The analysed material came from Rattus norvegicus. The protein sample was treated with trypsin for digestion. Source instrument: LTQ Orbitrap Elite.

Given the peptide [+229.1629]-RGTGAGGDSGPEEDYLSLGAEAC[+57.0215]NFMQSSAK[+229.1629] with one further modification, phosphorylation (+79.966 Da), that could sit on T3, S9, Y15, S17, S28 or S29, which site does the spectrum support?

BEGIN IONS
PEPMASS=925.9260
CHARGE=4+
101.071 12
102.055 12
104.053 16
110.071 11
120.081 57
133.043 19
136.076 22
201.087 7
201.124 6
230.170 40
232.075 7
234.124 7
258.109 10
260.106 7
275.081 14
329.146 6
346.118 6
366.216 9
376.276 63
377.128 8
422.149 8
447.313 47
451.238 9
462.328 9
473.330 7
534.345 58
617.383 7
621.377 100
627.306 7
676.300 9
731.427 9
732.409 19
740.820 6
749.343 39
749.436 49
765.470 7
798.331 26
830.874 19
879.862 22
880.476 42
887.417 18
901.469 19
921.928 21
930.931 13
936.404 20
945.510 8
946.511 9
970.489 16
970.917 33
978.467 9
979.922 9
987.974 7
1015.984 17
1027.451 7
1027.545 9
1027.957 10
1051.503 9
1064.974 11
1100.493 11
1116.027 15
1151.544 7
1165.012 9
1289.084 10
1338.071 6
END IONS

The modification lies on S9, hence [+229.1629]-RGTGAGGDS[+79.9663]GPEEDYLSLGAEAC[+57.0215]NFMQSSAK[+229.1629]. The ion evidence from b8^2+ at 451.238 and b8 at 901.469 matches a modified S9 and not a modification on T3. S9 accounts for b12^2+ at 676.300, b13^2+ at 740.820 and b14^2+ at 798.331, which Y15 cannot do. A fit to b14^2+ at 798.331, b15^2+ at 879.862 and b16^2+ at 936.404 is obtained with S9 and not with S17.

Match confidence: almost certain, 99%
Ion assignments: 101.071: immonium Q | 102.055: immonium E | 104.053: immonium M | 120.081: immonium F | 133.043: immonium C(cam) | 136.076: immonium Y | 201.087: int(AE) | 201.124: int(LS) | 230.170: tag ion | 232.075: int(AC[+57.0215]) | 258.109: int(GAE) | 260.106: int(MQ) | 275.081: int(C[+57.0215]N) | 329.146: int(GAEA) | 346.118: int(AC[+57.0215]N) | 366.216: y5-18^2+ | 376.276: y1 | 422.149: int(C[+57.0215]NF) | 447.313: y2 | 451.238: b8^2+ | 534.345: y3 | 621.377: y4 | 627.306: b12-98^2+ | 676.300: b12^2+ | 731.427: y5-18 | 732.409: y5-17 | 740.820: b13^2+ | 749.343: b14-98^2+ | 749.436: y5 | 798.331: b14^2+ | 830.874: b15-98^2+ | 879.862: b15^2+ | 880.476: y6 | 887.417: b16-98^2+ | 901.469: b8 | 930.931: b17-98^2+ | 936.404: b16^2+ | 970.489: b9-98 | 970.917: b17-18^2+ | 979.922: b17^2+ | 1015.984: b19-98^2+ | 1027.451: b18-18^2+ | 1027.545: y7 | 1027.957: b18-17^2+ | 1051.503: b20-98^2+ | 1064.974: b19^2+ | 1100.493: b20^2+ | 1116.027: b21-98^2+ | 1151.544: b22-98^2+ | 1165.012: b21^2+